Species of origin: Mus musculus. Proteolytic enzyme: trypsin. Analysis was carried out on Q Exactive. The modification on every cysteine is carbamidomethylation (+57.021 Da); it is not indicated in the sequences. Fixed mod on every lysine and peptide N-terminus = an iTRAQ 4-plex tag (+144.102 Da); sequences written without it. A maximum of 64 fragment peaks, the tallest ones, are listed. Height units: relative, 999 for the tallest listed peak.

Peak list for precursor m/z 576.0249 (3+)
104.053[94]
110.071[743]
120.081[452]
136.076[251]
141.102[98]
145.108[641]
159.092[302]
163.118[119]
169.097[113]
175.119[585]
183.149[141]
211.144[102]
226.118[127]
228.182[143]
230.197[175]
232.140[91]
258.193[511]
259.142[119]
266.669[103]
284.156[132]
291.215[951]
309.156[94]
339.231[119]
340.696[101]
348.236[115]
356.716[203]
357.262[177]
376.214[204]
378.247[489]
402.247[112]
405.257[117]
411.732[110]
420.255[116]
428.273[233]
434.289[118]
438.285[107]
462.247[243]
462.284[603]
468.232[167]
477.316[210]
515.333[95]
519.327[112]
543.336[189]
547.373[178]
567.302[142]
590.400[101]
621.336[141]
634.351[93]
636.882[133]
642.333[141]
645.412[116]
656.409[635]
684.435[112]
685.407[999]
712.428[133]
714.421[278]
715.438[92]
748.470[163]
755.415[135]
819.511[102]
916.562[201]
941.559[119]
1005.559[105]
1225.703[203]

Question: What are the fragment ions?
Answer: tag ion = 145.108; Imm-W = 159.092; y1 = 175.119; a1 = 230.197; y2 = 232.140; b1 = 258.193; b2 = 357.262; y8(2+) = 515.333; y10(2+) = 636.882; y6 = 656.409; y11(2+) = 685.407

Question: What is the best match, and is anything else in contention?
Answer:
- LVPGWTKPITIGR - 99%

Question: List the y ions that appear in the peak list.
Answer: y1, y2, y6, y8, y10 and y11.

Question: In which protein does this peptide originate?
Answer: Isocitrate dehydrogenase [NADP], mitochondrial (Idh2, P54071), residues 160 to 172.